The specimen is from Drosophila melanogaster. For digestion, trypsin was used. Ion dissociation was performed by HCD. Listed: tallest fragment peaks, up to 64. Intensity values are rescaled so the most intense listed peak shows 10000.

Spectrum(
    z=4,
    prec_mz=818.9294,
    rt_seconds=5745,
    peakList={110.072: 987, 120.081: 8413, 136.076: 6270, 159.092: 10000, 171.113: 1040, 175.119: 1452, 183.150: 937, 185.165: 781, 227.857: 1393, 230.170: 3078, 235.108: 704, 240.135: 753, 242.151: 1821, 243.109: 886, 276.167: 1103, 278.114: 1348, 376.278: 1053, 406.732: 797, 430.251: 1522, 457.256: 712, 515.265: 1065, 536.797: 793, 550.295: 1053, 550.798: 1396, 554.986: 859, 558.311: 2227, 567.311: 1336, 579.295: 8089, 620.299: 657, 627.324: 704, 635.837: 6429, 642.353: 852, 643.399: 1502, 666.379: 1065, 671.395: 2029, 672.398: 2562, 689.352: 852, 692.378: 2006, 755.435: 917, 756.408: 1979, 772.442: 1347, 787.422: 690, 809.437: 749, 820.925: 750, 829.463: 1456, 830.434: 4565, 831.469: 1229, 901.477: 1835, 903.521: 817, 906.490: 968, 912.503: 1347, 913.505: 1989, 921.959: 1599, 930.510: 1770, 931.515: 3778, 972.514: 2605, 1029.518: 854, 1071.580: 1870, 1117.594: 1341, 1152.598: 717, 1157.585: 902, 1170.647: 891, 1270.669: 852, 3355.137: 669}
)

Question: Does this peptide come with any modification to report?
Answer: Yes. To be listed: a TMT 6/10/11-plex tag on the N-terminus.

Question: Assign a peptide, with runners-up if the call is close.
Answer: (+229.16)-AEHVSFEQLLQESDFLVVAAPLTNETR - 0.99

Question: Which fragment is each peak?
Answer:
- 175.119: y1+
- 276.167: y2+
- 620.299: y5+
- 830.434: y7+
- 901.477: y8+
- 972.514: y9+
- 1071.580: y10+
- 1170.647: y11+
- 430.251: b2+
- 567.311: b3+
- 666.379: b4+
- 1029.518: b7+
- 515.265: b7++
- 1157.585: b8+
- 579.295: b8++
- 1270.669: b9+
- 635.837: b9++
- 692.378: b10++
- 756.408: b11++
- 820.925: b12++
- 921.959: b14++
- 627.324: b9-NH3++
- 171.113: VA internal
- 235.108: SF internal
- 240.135: AAP internal
- 242.151: QL internal
- 110.072: imm. H
- 120.081: imm. F
- 230.170: tag ion

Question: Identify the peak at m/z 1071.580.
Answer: The signal at m/z 1071.580 is annotated y10+: the last 10 residues (VAAPLTNETR), charge 1+.

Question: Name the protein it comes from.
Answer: Glyoxylate reductase/hydroxypyruvate reductase (CCG31673, Q9VII9), residues 196 to 222.